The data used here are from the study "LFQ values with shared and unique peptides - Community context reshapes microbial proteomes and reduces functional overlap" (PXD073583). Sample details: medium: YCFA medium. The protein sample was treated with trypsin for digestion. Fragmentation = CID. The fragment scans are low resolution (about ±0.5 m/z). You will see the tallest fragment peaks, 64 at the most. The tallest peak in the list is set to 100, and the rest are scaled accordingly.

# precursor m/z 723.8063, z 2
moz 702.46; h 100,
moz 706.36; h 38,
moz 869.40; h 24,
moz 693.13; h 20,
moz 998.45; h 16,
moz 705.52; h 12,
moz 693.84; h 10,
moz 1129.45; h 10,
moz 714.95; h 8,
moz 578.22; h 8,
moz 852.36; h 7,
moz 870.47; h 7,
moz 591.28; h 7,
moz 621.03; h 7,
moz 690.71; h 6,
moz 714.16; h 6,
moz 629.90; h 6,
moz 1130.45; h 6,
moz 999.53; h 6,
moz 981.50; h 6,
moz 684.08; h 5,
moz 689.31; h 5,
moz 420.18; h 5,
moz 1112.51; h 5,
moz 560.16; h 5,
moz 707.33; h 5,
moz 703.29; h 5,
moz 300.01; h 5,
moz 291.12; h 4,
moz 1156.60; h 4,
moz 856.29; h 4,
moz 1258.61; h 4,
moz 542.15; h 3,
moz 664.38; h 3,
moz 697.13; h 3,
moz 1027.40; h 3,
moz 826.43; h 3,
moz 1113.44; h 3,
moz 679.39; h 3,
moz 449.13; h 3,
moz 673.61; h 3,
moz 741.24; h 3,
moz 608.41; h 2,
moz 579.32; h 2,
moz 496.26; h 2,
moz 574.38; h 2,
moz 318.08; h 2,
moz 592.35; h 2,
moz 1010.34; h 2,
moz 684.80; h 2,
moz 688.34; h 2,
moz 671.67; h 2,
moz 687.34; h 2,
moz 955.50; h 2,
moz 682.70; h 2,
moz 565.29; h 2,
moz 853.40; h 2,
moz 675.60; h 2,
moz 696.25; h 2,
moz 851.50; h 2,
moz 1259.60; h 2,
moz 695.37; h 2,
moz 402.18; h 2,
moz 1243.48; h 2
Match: TSEMEYDK[Carbamyl]ESGK - probable
Calculated mass: 1445.5980 Da
Matched intensity: 47%
Cleavages seen: 9 of 11
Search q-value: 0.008
From protein: Uncharacterized protein (SAMN02745229_04003, A0A1M6G0C2)
Residues: 389-400
Protein's organism: Butyrivibrio fibrisolvens
Precursor neutral mass: 1445.598 Da
Residues whose order the peaks leave open: T1-S2, G11-K12
Peak labels:
291.12  y3
318.08  b3
402.18  y4-18
420.18  y4
449.13  b4
560.16  b5-18
574.38  y5-17
578.22  b5
579.32  b5 M+1
591.28  y5
592.35  y5 M+1
629.90  y10^2+
688.34  y6-18
689.31  y6-17
706.36  y6
707.33  y6 M+1
741.24  b6
852.36  y7-17
853.40  y7-17 M+1
856.29  b7
869.40  y7
870.47  y7 M+1
981.50  y8-17
998.45  y8
999.53  y8 M+1
1010.34  b8-17
1027.40  b8
1112.51  y9-17
1113.44  y9-17 M+1
1129.45  y9
1130.45  y9 M+1
1243.48  b10
1258.61  y10
1259.60  y10 M+1